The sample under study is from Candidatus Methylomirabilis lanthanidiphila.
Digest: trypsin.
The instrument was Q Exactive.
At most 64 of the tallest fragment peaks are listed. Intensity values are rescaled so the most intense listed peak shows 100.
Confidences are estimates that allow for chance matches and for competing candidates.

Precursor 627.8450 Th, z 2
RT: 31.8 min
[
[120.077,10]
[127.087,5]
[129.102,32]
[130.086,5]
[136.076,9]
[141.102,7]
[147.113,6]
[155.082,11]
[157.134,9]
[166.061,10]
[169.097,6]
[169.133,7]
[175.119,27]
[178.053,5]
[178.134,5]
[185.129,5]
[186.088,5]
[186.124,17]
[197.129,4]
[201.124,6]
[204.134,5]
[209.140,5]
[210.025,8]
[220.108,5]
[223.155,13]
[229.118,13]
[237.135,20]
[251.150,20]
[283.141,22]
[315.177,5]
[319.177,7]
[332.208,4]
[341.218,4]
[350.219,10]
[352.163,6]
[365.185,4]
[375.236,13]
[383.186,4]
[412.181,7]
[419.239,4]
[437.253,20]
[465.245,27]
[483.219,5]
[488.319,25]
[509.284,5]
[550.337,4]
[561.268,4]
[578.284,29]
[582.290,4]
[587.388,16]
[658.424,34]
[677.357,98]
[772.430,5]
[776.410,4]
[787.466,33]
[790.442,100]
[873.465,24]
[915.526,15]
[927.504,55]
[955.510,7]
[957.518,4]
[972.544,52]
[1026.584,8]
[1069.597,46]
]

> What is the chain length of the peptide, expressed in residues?
11 amino acid residues.

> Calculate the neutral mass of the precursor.
1253.675 Da, obtained as 2 × (m/z − 1.00728).

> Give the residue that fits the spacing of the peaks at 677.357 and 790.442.
Observed 113.085, residue mass 113.084, matched to leucine or isoleucine (L/I).

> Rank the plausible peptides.
- LDVHLVTNSTR (prob. 0.99)

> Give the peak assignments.
175.12 = y1, 201.12 = a2, 229.12 = b2, 350.22 = int. VHL, 352.16 = int. DVH, 437.25 = a4, 465.25 = b4, 561.27 = y5-NH3, 578.28 = y5, 677.36 = y6, 772.43 = y7-H2O, 790.44 = y7, 927.50 = y8

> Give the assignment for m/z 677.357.
m/z: 677.357 | Ion: y6 | Description: the last 6 residues (VTNSTR), charge 1+